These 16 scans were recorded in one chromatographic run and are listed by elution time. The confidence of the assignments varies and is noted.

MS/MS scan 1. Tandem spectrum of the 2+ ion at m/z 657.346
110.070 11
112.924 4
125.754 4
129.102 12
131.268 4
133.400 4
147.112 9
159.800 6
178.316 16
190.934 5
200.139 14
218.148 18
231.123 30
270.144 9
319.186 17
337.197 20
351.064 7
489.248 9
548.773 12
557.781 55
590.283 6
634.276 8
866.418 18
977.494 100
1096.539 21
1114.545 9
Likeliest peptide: AKHPQLEYEAK
Chance of being right: 90%
Mods: none; Elemental formula: C59H92N16O18; Explained intensity: 72%; Bond coverage: 4 of 10
Interpreted peaks: 147.112: y1 +K, 218.148: y2 +A, 977.494: y8, 489.248: y8++, 1114.545: y9 +H, 557.781: y9++, 200.139: b2 +AK, 337.197: b3 +H, 1096.539: b9, 548.773: b9++, 129.102: y1-H2O, 319.186: b3-H2O, 110.070: immonium H

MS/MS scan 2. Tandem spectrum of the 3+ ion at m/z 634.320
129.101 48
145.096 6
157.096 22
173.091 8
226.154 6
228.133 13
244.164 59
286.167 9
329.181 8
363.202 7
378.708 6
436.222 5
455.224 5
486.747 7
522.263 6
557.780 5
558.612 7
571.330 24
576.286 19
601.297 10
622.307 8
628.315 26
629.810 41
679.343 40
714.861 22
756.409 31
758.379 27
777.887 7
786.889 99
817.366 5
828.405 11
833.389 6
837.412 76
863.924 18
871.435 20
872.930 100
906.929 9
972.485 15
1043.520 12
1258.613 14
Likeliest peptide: GVATGSAVGSAATDGGAPGGGRK
Chance of being right: 99%
Mods: none; Elemental formula: C76H129N27O30; Explained intensity: 86%; Bond coverage: 14 of 22; Species: Rhodotorula toruloides
Interpreted peaks: 571.330: y6, 286.167: y6++, 756.409: y9 +GGA, 378.708: y9++, 871.435: y10 +D, 436.222: y10++, 972.485: y11 +T, 486.747: y11++, 1043.520: y12 +A, 522.263: y12++, 557.780: y13++ +A, 601.297: y14++ +S, 1258.613: y15 +G, 629.810: y15++, 679.343: y16++ +V, 714.861: y17++ +A, 758.379: y18++ +S, 786.889: y19++ +G, 837.412: y20++ +T, 558.612: y20+++, 872.930: y21++ +A, 157.096: b2 +GV, 228.133: b3 +A, 329.181: b4 +T, 777.887: y19-H2O++, 828.405: y20-H2O++, 863.924: y21-H2O++, 455.224: b6-H2O, 129.101: a2, 628.315: precursor-H2O+++, 145.096: internal-AT-CO, 173.091: internal-AT

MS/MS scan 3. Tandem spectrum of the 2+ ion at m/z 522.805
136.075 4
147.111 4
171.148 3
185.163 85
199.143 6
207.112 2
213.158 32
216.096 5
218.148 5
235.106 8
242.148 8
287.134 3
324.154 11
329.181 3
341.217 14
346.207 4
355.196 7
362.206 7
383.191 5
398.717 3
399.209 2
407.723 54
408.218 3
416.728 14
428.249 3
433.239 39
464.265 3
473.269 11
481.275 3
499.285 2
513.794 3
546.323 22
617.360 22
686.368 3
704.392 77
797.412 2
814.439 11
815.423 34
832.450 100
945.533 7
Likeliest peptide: VIQSAISQAK
Chance of being right: 99%
Mods: none; Elemental formula: C45H81N13O15; Explained intensity: 90%; Bond coverage: 9 of 9
Interpreted peaks: 147.111: y1 +K, 218.148: y2 +A, 346.207: y3 +Q, 433.239: y4 +S, 546.323: y5 +I, 617.360: y6 +A, 704.392: y7 +S, 832.450: y8 +Q, 416.728: y8++, 945.533: y9 +I, 473.269: y9++, 213.158: b2 +VI, 341.217: b3 +Q, 428.249: b4 +S, 499.285: b5 +A, 329.181: y3-NH3, 814.439: y8-H2O, 815.423: y8-NH3, 407.723: y8-H2O++, 408.218: y8-NH3++, 464.265: y9-H2O++, 481.275: b5-H2O, 185.163: a2, 513.794: precursor-H2O++, 216.096: internal-QS, 242.148: internal-IQ, 287.134: internal-QSA

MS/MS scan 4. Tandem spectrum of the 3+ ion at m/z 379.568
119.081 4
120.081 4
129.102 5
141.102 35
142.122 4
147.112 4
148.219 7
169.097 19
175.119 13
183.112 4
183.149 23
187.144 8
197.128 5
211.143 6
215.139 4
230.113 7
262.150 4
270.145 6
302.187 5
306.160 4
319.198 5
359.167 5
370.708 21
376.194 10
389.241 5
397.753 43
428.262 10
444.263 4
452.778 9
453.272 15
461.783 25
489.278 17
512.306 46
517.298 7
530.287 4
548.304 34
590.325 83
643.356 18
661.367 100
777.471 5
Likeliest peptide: LTQPLRPVGR
Chance of being right: 99%
Mods: none; Elemental formula: C50H89N17O13; Explained intensity: 28%; Bond coverage: 5 of 9
Interpreted peaks: 175.119: y1 +R, 428.262: y4 +PVG, 397.753: y7++ +PLR, 461.783: y8++ +Q, 512.306: y9++ +T, 215.139: b2 +LT, 777.471: y7-NH3, 389.241: y7-NH3++, 453.272: y8-NH3++, 197.128: b2-H2O, 187.144: a2

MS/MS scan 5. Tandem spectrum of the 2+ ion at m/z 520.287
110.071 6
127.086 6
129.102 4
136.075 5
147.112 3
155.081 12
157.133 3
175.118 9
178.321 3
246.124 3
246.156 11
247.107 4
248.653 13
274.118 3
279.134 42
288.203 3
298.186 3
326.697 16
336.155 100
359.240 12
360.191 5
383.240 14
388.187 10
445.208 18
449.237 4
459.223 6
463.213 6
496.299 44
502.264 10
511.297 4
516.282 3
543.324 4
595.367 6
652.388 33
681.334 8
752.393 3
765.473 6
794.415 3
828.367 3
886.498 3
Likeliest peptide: [-17.0265]-QYIGVHIAR
Chance of being right: 99%
Mods: cyclisation to pyroglutamate on the N-terminus; Elemental formula: C48H74N14O12; Explained intensity: 50%; Bond coverage: 7 of 8
Interpreted peaks: 175.118: y1 +R, 246.156: y2 +A, 359.240: y3 +I, 496.299: y4 +H, 248.653: y4++, 595.367: y5 +V, 298.186: y5++, 652.388: y6 +G, 326.697: y6++, 765.473: y7 +I, 383.240: y7++, 388.187: b3 +[-17.0265]-QYI, 445.208: b4 +G, 681.334: b6 +VH, 794.415: b7 +I, 247.107: a2, 360.191: a3, 110.071: immonium H, 136.075: immonium Y

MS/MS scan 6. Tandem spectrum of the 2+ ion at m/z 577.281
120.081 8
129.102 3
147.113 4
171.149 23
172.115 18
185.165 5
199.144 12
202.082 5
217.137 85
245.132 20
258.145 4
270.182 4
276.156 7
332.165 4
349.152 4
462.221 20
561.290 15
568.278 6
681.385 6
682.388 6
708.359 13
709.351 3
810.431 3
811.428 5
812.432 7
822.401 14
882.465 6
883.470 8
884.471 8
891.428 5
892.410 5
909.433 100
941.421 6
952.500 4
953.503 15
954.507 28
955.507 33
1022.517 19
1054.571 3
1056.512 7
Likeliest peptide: MLSNFVGEEK
Chance of being right: 99%
Mods: none; Elemental formula: C50H80N12O17S; Explained intensity: 62%; Bond coverage: 8 of 9
Interpreted peaks: 147.113: y1 +K, 276.156: y2 +E, 462.221: y4 +GE, 561.290: y5 +V, 708.359: y6 +F, 822.401: y7 +N, 909.433: y8 +S, 1022.517: y9 +L, 245.132: b2 +ML, 332.165: b3 +S, 129.102: y1-H2O, 258.145: y2-H2O, 891.428: y8-H2O, 892.410: y8-NH3, 217.137: a2, 568.278: precursor-H2O++, 202.082: internal-SN, 349.152: internal-SNF, 120.081: immonium F

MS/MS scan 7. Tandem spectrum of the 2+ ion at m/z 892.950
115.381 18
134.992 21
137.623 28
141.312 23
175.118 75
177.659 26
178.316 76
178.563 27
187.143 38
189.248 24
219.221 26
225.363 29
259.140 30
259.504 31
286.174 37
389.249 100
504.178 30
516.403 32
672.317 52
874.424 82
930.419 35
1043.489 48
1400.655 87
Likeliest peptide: TLAVTQQIEEHAASMR
Chance of being right: 90%
Mods: none; Elemental formula: C74H125N23O26S; Explained intensity: 38%; Bond coverage: 6 of 15
Interpreted peaks: 175.118: y1 +R, 672.317: y6, 930.419: y8 +EE, 1043.489: y9 +I, 1400.655: y12 +TQQ, 286.174: b3 +TLA, 187.143: a2

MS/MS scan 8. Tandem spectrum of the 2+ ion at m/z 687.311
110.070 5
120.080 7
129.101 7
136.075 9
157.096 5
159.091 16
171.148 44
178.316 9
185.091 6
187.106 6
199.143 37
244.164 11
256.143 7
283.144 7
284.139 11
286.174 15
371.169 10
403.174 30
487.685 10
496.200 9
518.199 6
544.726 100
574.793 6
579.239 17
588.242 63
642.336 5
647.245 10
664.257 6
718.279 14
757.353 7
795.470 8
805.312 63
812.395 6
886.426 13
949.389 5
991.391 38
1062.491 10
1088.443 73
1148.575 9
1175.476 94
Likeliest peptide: VVSPWSAEDC[+125.0477]R
Chance of being right: 99%
Mods: N-ethylmaleimide on C10; Elemental formula: C59H88N16O20S; Explained intensity: 84%; Bond coverage: 8 of 10
Interpreted peaks: 403.174: y2 +C[+125.0477]R, 518.199: y3 +D, 647.245: y4 +E, 718.279: y5 +A, 805.312: y6 +S, 991.391: y7 +W, 496.200: y7++, 1088.443: y8 +P, 544.726: y8++, 1175.476: y9 +S, 588.242: y9++, 199.143: b2 +VV, 286.174: b3 +S, 487.685: y7-NH3++, 579.239: y9-H2O++, 171.148: a2, 157.096: internal-SP-CO, 185.091: internal-SP, 187.106: internal-VS, 256.143: internal-PW-CO, 284.139: internal-PW, 371.169: internal-SPW, 159.091: immonium W

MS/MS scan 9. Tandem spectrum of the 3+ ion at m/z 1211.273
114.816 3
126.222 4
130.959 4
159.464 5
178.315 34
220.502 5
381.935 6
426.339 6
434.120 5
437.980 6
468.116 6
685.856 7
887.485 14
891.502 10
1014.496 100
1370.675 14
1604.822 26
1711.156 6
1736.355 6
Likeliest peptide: SIPTELHLPSSAQATAPPSSSTTPNSGQPTVQSEVK
Chance of being right: 60%
Interpreted peaks: 887.485: y8, 1370.675: y13, 685.856: y13++, 1014.496: y20++, 891.502: b8, 1604.822: b16

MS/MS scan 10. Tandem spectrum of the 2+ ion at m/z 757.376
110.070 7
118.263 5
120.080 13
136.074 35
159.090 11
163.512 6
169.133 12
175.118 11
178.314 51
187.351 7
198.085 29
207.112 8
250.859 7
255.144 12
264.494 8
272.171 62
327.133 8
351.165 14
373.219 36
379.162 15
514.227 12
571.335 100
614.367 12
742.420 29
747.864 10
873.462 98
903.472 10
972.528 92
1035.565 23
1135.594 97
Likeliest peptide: GSAYYVMQQLTPR
Chance of being right: 99%
Mods: none; Elemental formula: C67H104N18O20S; Explained intensity: 65%; Bond coverage: 8 of 12
Interpreted peaks: 175.118: y1 +R, 272.171: y2 +P, 373.219: y3 +T, 614.367: y5 +QL, 742.420: y6 +Q, 873.462: y7 +M, 972.528: y8 +V, 1135.594: y9 +Y, 379.162: b4, 255.144: y2-NH3, 198.085: b3-H2O, 351.165: a4, 327.133: internal-YY, 136.074: immonium Y

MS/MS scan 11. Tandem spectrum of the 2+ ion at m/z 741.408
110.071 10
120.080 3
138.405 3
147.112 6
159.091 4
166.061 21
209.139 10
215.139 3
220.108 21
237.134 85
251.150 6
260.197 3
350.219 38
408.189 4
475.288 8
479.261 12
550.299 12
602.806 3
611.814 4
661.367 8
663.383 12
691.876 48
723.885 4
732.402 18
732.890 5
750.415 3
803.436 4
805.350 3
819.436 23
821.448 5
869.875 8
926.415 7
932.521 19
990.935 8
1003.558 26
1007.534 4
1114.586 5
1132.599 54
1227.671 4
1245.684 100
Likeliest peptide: VHLEALSAWNTIK
Chance of being right: 99%
Mods: none; Elemental formula: C68H108N18O19; Explained intensity: 87%; Bond coverage: 11 of 12
Interpreted peaks: 147.112: y1 +K, 260.197: y2 +I, 475.288: y4 +NT, 661.367: y5 +W, 732.402: y6 +A, 819.436: y7 +S, 932.521: y8 +L, 1003.558: y9 +A, 1132.599: y10 +E, 1245.684: y11 +L, 691.876: y12++ +H, 237.134: b2 +VH, 350.219: b3 +L, 479.261: b4 +E, 550.299: b5 +A, 663.383: b6 +L, 750.415: b7 +S, 821.448: b8 +A, 1007.534: b9 +W, 611.814: b11++ +NT, 1114.586: y10-H2O, 1227.671: y11-H2O, 803.436: b8-H2O, 602.806: b11-H2O++, 209.139: a2, 732.890: precursor-NH3++, 215.139: internal-TI, 251.150: internal-HL, 110.071: immonium H, 159.091: immonium W

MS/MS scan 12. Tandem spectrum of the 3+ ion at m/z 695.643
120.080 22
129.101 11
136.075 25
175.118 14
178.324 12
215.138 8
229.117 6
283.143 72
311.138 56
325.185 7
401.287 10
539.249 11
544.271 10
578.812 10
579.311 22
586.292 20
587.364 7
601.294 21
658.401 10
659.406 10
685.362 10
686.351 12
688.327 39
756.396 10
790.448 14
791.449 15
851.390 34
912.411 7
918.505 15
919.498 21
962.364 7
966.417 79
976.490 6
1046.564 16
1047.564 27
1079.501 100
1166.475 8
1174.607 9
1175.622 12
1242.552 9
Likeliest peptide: ERDPMDSMFGYAVGEGPAR
Chance of being right: 90%
Mods: none; Elemental formula: C88H133N25O30S2; Explained intensity: 15%; Bond coverage: 7 of 18; Species: Rhodotorula toruloides
Interpreted peaks: 175.118: y1 +R, 586.292: y6, 685.362: y7 +V, 756.396: y8 +A, 976.490: y10 +GY, 962.364: b8, 1166.475: b10 +FG, 120.080: immonium F, 136.075: immonium Y

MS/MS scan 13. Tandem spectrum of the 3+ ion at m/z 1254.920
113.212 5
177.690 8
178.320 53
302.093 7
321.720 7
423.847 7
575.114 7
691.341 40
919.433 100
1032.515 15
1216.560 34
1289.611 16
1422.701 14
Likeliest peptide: VRATNGGDSGEATPSSSEANSLANSIEQLPMPSASSSR
Chance of being right: 60%
Interpreted peaks: 691.341: y7, 919.433: y9 +PM, 1032.515: y10 +L, 1289.611: y12 +EQ, 1216.560: b13

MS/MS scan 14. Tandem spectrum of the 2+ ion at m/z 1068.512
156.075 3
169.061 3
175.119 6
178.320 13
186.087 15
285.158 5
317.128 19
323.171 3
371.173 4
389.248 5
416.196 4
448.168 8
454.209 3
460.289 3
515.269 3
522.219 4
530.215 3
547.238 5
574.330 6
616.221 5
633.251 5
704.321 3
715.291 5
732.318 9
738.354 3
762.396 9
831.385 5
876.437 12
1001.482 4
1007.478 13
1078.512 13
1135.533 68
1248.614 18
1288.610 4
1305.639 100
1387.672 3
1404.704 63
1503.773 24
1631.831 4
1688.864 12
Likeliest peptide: GQMMGQVVGLGAMNGMNATLR
Chance of being right: 99%
Mods: none; Elemental formula: C86H150N28O27S4; Explained intensity: 91%; Bond coverage: 17 of 20
Interpreted peaks: 175.119: y1 +R, 389.248: y3 +TL, 460.289: y4 +A, 574.330: y5 +N, 762.396: y7 +GM, 876.437: y8 +N, 1007.478: y9 +M, 1078.512: y10 +A, 1135.533: y11 +G, 1248.614: y12 +L, 1305.639: y13 +G, 1404.704: y14 +V, 1503.773: y15 +V, 1631.831: y16 +Q, 1688.864: y17 +G, 186.087: b2 +GQ, 317.128: b3 +M, 448.168: b4 +M, 633.251: b6 +GQ, 732.318: b7 +V, 831.385: b8 +V, 1001.482: b10 +GL, 1288.610: y13-NH3, 1387.672: y14-NH3, 169.061: b2-NH3, 616.221: b6-NH3, 715.291: b7-NH3, 704.321: a7, 285.158: internal-GQV, 416.196: internal-MGQV

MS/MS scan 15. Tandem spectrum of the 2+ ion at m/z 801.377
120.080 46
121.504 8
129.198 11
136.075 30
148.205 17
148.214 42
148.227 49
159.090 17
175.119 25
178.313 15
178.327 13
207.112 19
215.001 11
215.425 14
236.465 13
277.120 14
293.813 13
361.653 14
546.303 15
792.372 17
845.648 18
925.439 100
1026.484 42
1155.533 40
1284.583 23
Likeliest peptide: LGFEETPDYDFLR
Chance of being right: 90%
Mods: none; Elemental formula: C74H104N16O24; Explained intensity: 54%; Bond coverage: 5 of 12
Interpreted peaks: 175.119: y1 +R, 925.439: y7, 1026.484: y8 +T, 1155.533: y9 +E, 1284.583: y10 +E, 792.372: precursor-H2O++, 277.120: internal-FE, 120.080: immonium F, 136.075: immonium Y

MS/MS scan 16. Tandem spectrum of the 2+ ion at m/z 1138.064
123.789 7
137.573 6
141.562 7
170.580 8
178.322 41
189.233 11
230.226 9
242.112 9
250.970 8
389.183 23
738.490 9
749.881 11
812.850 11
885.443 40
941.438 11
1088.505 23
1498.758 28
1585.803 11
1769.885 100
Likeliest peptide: TASFVPSSPSLIFSGGYDSTVR
Chance of being right: 60%
Interpreted peaks: 941.438: y9, 1088.505: y10 +F, 1498.758: y14, 749.881: y14++, 1585.803: y15 +S, 1769.885: y17 +PS, 885.443: y17++, 242.112: b3-H2O, 389.183: b4-H2O

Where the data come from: The study covers Yarrowia lipolytica and Rhodotorula toruloides. Recorded for this sample: strain: IFO0880; material: cells; method: label-free data-dependent acquisition, Orbitrap Fusion Lumos. Proteolytic enzyme: trypsin. Precursor fragmentation: HCD.